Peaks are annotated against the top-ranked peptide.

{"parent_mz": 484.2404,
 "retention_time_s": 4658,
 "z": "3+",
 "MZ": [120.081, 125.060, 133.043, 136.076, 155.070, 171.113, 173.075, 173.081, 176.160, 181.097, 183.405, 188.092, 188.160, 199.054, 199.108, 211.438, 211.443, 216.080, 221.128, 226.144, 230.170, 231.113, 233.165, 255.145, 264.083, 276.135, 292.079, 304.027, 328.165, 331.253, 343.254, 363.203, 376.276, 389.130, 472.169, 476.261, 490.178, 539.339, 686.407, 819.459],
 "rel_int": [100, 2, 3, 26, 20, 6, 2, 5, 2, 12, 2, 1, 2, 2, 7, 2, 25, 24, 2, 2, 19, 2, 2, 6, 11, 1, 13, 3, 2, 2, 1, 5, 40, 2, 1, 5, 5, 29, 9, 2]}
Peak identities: 120.081 imm(F), 133.043 a1, 136.076 imm(Y), 171.113 int. PT-CO, 181.097 int. PT-H2O, 199.108 int. PT, 230.170 tag ion, 264.083 a2, 276.135 int. FQ, 292.079 b2, 376.276 y1, 389.130 b3, 472.169 b4-H2O, 490.178 b4, 539.339 y2, 686.407 y3
Suggested sequence: C[+57.0215]MPTFQFYK[+229.1629], high, 99%
Modifications: carbamidomethylation on C1 and a TMT 6/10/11-plex tag on K9; Formula: C65[13C]4H100N13[15N]O16S2; Theoretical neutral mass: 1449.6988 Da; Precursor mass error: +0.4 ppm; Intensity explained: 70%; Backbone bonds with an ion: 6 of 8; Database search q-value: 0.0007; Taxon: Mus musculus; Order taken from the database: C1-M2, F5-Q6

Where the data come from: The sample was obtained from Mus musculus. Sample details: material: liver. Protein digestion was performed with trypsin. Mass spectrometer: Q Exactive HF.